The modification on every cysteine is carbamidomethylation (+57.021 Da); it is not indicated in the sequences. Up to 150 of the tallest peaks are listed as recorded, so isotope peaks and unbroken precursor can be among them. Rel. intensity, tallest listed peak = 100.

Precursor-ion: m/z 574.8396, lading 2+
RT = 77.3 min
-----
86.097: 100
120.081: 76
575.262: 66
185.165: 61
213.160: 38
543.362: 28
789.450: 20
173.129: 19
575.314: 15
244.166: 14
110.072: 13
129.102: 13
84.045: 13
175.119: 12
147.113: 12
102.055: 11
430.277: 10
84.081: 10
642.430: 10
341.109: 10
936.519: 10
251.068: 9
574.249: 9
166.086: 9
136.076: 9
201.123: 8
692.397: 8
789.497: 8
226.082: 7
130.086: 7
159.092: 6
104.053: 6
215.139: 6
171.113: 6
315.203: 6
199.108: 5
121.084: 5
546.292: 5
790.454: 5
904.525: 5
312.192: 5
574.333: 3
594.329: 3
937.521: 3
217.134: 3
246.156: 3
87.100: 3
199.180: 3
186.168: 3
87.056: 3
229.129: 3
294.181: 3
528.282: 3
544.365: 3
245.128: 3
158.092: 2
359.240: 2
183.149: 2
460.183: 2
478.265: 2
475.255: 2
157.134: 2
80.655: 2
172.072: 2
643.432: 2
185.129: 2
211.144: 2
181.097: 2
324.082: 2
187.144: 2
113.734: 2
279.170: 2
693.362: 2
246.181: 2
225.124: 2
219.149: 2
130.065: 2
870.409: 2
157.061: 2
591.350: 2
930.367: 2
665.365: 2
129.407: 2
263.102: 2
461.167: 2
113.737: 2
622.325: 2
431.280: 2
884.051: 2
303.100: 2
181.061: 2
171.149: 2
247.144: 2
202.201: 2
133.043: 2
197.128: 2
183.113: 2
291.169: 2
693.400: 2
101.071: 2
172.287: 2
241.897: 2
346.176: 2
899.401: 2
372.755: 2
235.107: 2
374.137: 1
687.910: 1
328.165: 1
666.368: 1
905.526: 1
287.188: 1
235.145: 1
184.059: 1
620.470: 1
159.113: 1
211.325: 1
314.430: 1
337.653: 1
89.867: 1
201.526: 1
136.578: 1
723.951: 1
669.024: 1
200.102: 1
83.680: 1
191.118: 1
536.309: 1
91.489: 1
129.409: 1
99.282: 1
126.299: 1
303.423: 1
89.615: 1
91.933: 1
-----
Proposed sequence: VIFPTLYAPK 99%
PTMs: none
Molecular formula: C58H89N11O13
Share of listed intensity explained: 52%
Backbone bonds with an ion: 8 of 9
Stretches of unproven order: V1-I2
Ion assignments: 147.113: y1, 244.166: y2, 315.203: y3, 478.265: y4, 591.350: y5, 692.397: y6, 789.450: y7, 936.519: y8, 213.160: b2, 129.102: y1-H2O, 130.086: y1-NH3, 185.165: a2, 171.113: int PT-CO, 181.097: int PT-H2O, 187.144: int TL-CO, 197.128: int TL-H2O, 199.108: int PT, 215.139: int TL, 217.134: int FP-CO, 235.107: int YA, 245.128: int FP, 294.181: int PTL-H2O, 312.192: int PTL, 328.165: int FPT-H2O, 346.176: int FPT, 475.255: int PTLY, 546.292: int PTLYA, 84.081: imm K-NH3, 86.097: imm L/I, 120.081: imm F, 136.076: imm Y, 87.100: imm L/I M+1, 121.084: imm F M+1, 186.168: a2 M+1, 693.400: y6 M+1, 790.454: y7 M+1, 937.521: y8 M+1

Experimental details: Proteins were cut into peptides with trypsin. The instrument was Q Exactive.